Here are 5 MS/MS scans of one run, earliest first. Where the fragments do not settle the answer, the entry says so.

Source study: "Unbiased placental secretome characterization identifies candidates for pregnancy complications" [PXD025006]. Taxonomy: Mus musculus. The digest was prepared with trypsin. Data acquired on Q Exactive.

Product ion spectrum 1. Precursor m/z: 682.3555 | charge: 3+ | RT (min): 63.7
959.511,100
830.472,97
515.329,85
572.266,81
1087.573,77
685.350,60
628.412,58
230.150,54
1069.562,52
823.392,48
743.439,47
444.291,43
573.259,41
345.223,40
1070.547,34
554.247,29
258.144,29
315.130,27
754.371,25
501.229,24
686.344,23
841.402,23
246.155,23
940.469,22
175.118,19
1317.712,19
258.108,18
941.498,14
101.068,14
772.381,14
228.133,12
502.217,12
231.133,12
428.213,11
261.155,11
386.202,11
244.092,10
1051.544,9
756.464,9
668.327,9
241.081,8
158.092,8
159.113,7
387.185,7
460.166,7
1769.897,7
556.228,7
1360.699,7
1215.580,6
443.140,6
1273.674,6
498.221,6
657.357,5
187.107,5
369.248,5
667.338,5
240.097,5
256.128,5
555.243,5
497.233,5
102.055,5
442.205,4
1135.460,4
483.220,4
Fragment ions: 959.511 = y9 | 830.472 = y8 | 515.329 = y5 | 572.266 = b5 | 1087.573 = y10 | 685.350 = b6 | 628.412 = y6 | 230.150 = a2 | 1069.562 = y10-H2O | 743.439 = y7 | 444.291 = y4 | 345.223 = y3 | 1070.547 = y10-NH3 | 258.144 = b2 | 315.130 = int QDA | 754.371 = b7-H2O | 501.229 = b4 | 841.402 = b8-H2O | 246.155 = y2 | 940.469 = b9-H2O | 175.118 = y1 | 258.108 = int QE | 941.498 = y9-H2O | 772.381 = b7 | 228.133 = int VQ | 428.213 = int QDAL | 386.202 = b3 | 244.092 = int QD | 668.327 = b6-NH3 | 158.092 = y1-NH3 | 159.113 = int SV-CO | 387.185 = int DALS | 460.166 = int QESD | 1769.897 = y17-H2O | 1360.699 = y13 | 1215.580 = b11 | 1273.674 = y12 | 657.357 = a6 | 187.107 = int SV | 667.338 = b6-H2O | 240.097 = int QE-H2O | 555.243 = b5-NH3 | 102.055 = imm(E) | 483.220 = b4-H2O
Potential peptides: {"[Carbamidomethyl]-TVQDALSSVQESDIAVVAR": 0.35, "other": 0.65}
Observed mass: 2044.045 Da

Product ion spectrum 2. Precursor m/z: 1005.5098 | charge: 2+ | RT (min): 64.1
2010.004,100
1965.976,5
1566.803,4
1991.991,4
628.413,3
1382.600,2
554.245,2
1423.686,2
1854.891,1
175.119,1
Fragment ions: 2010.004 = prec | 628.413 = y6 | 1382.600 = b13 | 175.119 = y1
Potential peptides: {"TVQDALSSVQESDIAVVAR plus a sodium ion in place of a proton (+21.982 Da), site not determined": 0.40, "other": 0.60}
Observed mass: 2009.005 Da

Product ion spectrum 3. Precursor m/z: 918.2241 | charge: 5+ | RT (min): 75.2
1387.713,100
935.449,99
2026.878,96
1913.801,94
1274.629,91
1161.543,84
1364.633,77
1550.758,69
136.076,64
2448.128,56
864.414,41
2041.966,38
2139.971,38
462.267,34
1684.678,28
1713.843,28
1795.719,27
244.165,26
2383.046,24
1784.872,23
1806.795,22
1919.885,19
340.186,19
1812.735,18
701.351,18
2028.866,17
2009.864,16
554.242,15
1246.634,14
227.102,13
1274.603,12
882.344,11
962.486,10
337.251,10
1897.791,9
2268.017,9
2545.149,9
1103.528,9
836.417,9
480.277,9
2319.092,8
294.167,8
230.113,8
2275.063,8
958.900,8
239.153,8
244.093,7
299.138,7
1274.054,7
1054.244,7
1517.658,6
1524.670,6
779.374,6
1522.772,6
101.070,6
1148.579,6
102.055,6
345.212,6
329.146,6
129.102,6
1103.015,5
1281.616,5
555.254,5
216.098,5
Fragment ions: nothing assigned
Potential peptides: none found
Observed mass: 4586.084 Da

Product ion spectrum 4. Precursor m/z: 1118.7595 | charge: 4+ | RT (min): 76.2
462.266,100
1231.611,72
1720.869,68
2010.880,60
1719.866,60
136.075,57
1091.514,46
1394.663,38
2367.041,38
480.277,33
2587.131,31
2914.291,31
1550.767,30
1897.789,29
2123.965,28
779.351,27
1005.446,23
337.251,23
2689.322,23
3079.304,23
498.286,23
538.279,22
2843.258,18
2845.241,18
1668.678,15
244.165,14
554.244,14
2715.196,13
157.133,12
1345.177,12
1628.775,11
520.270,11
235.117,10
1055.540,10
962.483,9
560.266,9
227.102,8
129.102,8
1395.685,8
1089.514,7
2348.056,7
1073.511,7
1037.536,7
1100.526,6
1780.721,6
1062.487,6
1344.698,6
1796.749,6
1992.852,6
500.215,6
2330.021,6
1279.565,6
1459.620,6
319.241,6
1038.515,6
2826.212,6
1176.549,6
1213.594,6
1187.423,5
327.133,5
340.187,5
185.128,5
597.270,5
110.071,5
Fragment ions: 1231.611 = b10 | 2010.880 = y17 | 136.075 = imm(Y) | 1394.663 = b11 | 2587.131 = y21 | 1897.789 = y16 | 2123.965 = y18 | 779.351 = b6 | 1005.446 = b8 | 1668.678 = y14 | 244.165 = y2 | 2715.196 = y22 | 1628.775 = b13 | 235.117 = b2 | 962.483 = y8 | 129.102 = y1-H2O | 1100.526 = b9-H2O | 1062.487 = y18++ | 1796.749 = y15 | 1992.852 = y17-H2O | 2826.212 = y23-H2O | 1213.594 = b10-H2O | 340.187 = int PEL | 110.071 = imm(H)
Potential peptides: {"HPYFYAPELLYYAEQYNE[Carbamidomethyl]ILTQC[Carbamidomethyl]C[Carbamidomethyl]AEADKESC[Carbamidomethyl]LTPK": 0.25, "HPYFYAPELLYYAE[Carbamidomethyl]QYNEILTQC[Carbamidomethyl]C[Carbamidomethyl]AEADKESC[Carbamidomethyl]LTPK": 0.15, "other": 0.60}
The fragments leave the site open.
Observed mass: 4471.009 Da

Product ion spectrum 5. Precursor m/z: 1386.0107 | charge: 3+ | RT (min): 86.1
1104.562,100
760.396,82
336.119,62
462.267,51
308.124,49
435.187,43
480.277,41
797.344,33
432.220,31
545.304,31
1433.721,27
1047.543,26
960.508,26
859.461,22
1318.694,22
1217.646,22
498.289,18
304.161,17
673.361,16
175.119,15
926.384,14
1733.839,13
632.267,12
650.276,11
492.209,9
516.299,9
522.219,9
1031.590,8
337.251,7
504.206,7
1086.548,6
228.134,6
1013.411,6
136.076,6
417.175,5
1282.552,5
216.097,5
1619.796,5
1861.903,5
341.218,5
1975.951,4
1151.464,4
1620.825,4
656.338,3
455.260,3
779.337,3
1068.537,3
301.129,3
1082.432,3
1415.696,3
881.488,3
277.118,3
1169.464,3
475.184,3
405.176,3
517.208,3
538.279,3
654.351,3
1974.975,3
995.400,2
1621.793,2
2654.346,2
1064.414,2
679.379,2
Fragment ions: 1104.562 = y10 | 760.396 = y6 | 336.119 = b2 | 308.124 = a2 | 435.187 = b3 | 797.344 = b6 | 432.220 = y3 | 545.304 = y4 | 1433.721 = y13 | 1047.543 = y9 | 960.508 = y8 | 859.461 = y7 | 1318.694 = y12 | 1217.646 = y11 | 304.161 = y2 | 673.361 = y5 | 175.119 = y1 | 926.384 = b7 | 1733.839 = y15 | 632.267 = b5-H2O | 650.276 = b5 | 492.209 = int SQFE | 522.219 = b4 | 504.206 = b4-H2O | 1086.548 = y10-H2O | 228.134 = int LN | 1013.411 = b8 | 136.076 = imm(Y) | 417.175 = b3-H2O | 1282.552 = b11-H2O | 216.097 = int SQ | 1619.796 = y14 | 341.218 = int LNL | 656.338 = y5-NH3 | 455.260 = int LNLN | 779.337 = b6-H2O | 301.129 = int NW | 1082.432 = b9-H2O | 277.118 = int FE | 1169.464 = b10-H2O | 405.176 = int QFE | 995.400 = b8-H2O | 2654.346 = y23-NH3
Potential peptides: {"[Carbamidomethyl]-DYVSQFESSSLGQQLNLNLLENWDTLGSTVSQLQER": 0.65, "D[Carbamidomethyl]YVSQFESSSLGQQLNLNLLENWDTLGSTVSQLQER": 0.10, "other": 0.25}
The fragments leave the site open.
Observed mass: 4155.010 Da